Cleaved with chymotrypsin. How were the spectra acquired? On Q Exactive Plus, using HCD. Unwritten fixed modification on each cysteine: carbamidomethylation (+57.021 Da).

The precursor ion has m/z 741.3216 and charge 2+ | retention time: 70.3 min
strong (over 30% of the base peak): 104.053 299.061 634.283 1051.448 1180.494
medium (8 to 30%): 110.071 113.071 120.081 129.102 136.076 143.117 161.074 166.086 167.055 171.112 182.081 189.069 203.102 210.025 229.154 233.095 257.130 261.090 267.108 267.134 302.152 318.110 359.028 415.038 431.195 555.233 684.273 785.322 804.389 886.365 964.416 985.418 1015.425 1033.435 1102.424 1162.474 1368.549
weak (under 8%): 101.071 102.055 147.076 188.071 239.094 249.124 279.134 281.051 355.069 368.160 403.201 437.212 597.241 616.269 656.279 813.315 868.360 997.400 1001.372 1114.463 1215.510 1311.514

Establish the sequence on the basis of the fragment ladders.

Converting the precursor at m/z 741.3216 (2+) to neutral mass gives 1480.629 Da.

y ladder as read from the C-terminus, with water plus a proton (19.018) as the base:
y1 166.086: +147.068 = F
y2 267.134: +101.048 = T
y 634.283: +367.149 = a stretch that the mass alone does not identify
y 804.389: +170.106 = a gap that fits A + V, or G + L/I (order open)
y 964.416: +160.027 = C(+57.02)
y 1051.448: +87.032 = S
y 1180.494: +129.046 = E
y 1368.549: +188.055 = a gap that fits G + M (order open)
Gap from the last y ion to MH+: 113.09 = L/I

b series | from N-terminus | start H+ (1.007):
b2 171.112: +170.105 = a gap that fits A + V, or G + L/I (order open)
b3 302.152: +131.040 = M
b4 431.195: +129.043 = E
b 985.418: +554.223 = a stretch that the mass alone does not identify
b 1114.463: +129.045 = E
b 1215.510: +101.047 = T
Remaining mass between the last b ion and MH+ - H2O: 248.12 = a gap that fits F + T (order open)

Given the precursor mass, the b ion at 171.112 and the y ion at 1368.549 break bonds that are 57.02 apart: G
Given the precursor mass, the b ion at 985.418 and the y ion at 634.283 break bonds that are 137.06 apart: H

Reading, N- to C-terminus: LGMESC[170.106 Da]HETTF (unresolved stretches are given as masses). Any L could be I.

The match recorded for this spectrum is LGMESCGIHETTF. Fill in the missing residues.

GI accounts for the 170.106 gap (calc. 170.106).
Calculated mass 1480.633 Da; observed 1480.629 Da.

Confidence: 99%
Peak assignments: 102.055 = immonium E | 104.053 = immonium M | 110.071 = immonium H | 120.081 = immonium F | 143.117 = a2+ | 161.074 = internal GM-CO | 166.086 = y1+ | 171.112 = b2+ | 189.069 = internal GM | 203.102 = internal TT | 233.095 = internal ME-CO | 249.124 = y2-H2O+ | 261.090 = internal ME | 267.108 = internal HE | 267.134 = y2+ | 302.152 = b3+ | 318.110 = internal GME | 403.201 = a4+ | 431.195 = b4+ | 437.212 = internal GIHE | 616.269 = y5-H2O+ | 634.283 = y5+ | 804.389 = y7+ | 964.416 = y8+ | 985.418 = b9+ | 1033.435 = y9-H2O+ | 1051.448 = y9+ | 1114.463 = b10+ | 1162.474 = y10-H2O+ | 1180.494 = y10+ | 1215.510 = b11+ | 1368.549 = y12+